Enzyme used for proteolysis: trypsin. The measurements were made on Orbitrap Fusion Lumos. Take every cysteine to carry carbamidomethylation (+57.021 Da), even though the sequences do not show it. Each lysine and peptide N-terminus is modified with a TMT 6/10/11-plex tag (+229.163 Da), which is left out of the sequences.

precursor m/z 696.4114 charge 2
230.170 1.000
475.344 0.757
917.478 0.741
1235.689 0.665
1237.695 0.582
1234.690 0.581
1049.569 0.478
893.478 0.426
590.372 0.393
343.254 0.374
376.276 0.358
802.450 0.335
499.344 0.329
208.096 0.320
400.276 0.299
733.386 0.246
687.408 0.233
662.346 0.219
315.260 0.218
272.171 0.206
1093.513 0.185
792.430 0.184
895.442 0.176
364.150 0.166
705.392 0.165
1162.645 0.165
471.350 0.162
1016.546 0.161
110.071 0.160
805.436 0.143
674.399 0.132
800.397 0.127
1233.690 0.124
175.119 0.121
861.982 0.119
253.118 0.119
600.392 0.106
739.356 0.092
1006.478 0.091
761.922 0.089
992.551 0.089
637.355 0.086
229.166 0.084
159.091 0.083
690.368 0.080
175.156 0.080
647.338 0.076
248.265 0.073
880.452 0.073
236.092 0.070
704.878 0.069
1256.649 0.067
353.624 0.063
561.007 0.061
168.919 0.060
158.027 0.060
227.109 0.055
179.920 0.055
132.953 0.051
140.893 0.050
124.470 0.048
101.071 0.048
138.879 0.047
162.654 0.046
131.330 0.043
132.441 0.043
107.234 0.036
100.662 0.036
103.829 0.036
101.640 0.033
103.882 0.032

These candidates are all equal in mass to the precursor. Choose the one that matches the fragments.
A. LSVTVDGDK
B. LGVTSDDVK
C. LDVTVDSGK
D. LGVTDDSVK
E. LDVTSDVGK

The peptide is LGVTSDDVK (B).

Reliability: 0.99
Peak assignments: cleaved tag = 230.170; y2 = 475.344; b7 = 917.478; y8 = 1049.569; y6 = 893.478; y3 = 590.372; b1 = 343.254; y1 = 376.276; b6 = 802.450; b3 = 499.344; b2 = 400.276; prec-H2O^2 = 687.408; a1 = 315.260; y5 = 792.430; y4 = 705.392; a3 = 471.350; b8 = 1016.546; b4 = 600.392; y7 = 992.551